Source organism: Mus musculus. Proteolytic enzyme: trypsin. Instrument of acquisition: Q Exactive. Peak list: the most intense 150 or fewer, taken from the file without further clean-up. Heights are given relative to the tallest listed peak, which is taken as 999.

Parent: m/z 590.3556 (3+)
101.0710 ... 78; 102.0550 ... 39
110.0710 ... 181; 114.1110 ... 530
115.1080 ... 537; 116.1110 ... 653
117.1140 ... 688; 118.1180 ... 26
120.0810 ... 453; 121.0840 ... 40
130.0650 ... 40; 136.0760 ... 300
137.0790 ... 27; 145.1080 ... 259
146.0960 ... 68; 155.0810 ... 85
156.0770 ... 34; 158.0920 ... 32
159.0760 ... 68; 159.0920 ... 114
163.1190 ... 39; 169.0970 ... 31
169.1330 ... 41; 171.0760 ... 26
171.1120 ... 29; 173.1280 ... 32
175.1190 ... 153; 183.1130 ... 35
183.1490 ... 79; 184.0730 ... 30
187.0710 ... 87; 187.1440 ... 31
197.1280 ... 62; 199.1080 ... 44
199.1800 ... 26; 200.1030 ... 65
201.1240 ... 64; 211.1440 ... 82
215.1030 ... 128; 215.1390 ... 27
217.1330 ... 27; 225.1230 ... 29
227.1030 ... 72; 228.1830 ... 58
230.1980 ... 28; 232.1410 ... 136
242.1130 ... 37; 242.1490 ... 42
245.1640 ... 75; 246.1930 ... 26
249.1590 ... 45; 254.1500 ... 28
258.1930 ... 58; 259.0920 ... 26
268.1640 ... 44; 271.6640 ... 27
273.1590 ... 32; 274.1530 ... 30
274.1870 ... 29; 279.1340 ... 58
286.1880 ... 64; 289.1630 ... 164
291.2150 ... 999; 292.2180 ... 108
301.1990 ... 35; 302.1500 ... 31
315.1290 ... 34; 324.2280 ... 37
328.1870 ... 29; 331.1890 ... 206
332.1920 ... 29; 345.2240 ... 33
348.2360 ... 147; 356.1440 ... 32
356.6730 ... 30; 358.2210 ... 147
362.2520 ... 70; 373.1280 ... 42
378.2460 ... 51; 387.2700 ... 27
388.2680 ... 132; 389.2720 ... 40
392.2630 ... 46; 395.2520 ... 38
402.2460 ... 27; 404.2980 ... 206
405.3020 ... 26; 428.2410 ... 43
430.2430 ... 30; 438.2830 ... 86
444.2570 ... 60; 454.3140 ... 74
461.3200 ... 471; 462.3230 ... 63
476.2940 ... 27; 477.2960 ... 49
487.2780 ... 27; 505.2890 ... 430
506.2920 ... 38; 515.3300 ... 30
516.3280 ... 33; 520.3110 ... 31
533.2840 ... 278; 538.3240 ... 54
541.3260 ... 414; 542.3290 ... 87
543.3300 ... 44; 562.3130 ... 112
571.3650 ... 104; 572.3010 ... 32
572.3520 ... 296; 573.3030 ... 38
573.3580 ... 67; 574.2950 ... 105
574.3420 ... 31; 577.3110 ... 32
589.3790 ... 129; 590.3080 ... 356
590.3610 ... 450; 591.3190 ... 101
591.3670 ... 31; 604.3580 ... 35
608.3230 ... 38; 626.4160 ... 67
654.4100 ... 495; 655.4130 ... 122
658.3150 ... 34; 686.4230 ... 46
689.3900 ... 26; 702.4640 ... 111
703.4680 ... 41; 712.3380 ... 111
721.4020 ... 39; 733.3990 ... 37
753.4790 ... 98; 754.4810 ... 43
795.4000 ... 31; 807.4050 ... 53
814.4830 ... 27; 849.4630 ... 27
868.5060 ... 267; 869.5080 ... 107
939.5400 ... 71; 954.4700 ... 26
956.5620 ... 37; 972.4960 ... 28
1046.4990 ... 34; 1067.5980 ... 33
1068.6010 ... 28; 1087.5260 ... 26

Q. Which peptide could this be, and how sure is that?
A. [iTRAQ4plex]-WPLIVDAQLQGIK[iTRAQ4plex] 99%

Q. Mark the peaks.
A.
mz,ion
101.0710,imm. Q
114.1110,tag reporter
115.1080,tag reporter
116.1110,tag reporter
117.1140,tag reporter
118.1180,tag reporter isotope
145.1080,cleaved tag
159.0920,imm. W
274.1870,y1-NH3
291.2150,y1
292.2180,y1 isotope
315.1290,int. DAQ
324.2280,int. PLI
328.1870,int. IVD
331.1890,b1
332.1920,b1 isotope
387.2700,y2-NH3
404.2980,y2
405.3020,y2 isotope
428.2410,b2
461.3200,y3
462.3230,y3 isotope
538.3240,int. PLIVD
541.3260,b3
542.3290,b3 isotope
543.3300,b3 2nd isotope
571.3650,y4-H2O
572.3520,y4-NH3
573.3580,y4-NH3 isotope
590.3610,parent(3+)
626.4160,a4
654.4100,b4
655.4130,b4 isotope
702.4640,y5
703.4680,y5 isotope
753.4790,b5
754.4810,b5 isotope
868.5060,b6
869.5080,b6 isotope
939.5400,b7
1067.5980,b8
1068.6010,b8 isotope

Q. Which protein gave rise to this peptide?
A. Dynein axonemal heavy chain 17 (Dnah17, Q69Z23), residues 3422 to 3434.

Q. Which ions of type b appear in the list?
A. b1, b2, b3, b4, b5, b6, b7 and b8.